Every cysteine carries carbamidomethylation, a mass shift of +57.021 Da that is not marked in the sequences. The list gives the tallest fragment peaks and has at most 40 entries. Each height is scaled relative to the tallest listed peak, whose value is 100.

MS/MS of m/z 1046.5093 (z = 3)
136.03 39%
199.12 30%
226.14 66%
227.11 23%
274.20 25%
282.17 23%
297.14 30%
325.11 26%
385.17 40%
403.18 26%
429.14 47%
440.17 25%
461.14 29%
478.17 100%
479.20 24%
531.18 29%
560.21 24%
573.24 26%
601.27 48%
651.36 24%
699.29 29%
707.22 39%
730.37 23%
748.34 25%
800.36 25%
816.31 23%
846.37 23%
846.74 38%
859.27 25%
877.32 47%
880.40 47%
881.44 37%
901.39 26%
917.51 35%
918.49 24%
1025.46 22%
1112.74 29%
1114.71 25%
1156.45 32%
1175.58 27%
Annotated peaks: 707.22 y7+ | 917.51 y9+ +PL | 1175.58 y12+ +SGN | 403.18 b7++ | 846.74 b16++ | 1025.46 b20++ | 226.14 b2-H2O+ | 859.27 b8-NH3+ | 136.03 imm(Y) | 918.49 y9+ isotope
Suggested sequence: QDIMSMVAPAGPMYQAGTLSGNPLAM(+15.99)TAGIK (60%)
Neutral mass: 3136.506 Da

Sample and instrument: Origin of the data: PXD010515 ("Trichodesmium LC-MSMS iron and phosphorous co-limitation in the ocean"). Species: Trichodesmium erythraeum IMS101. Recorded for this sample: strain: IMS101. The protease used was trypsin. Recorded on Orbitrap Fusion. Fragment m/z values are accurate only to about 0.5.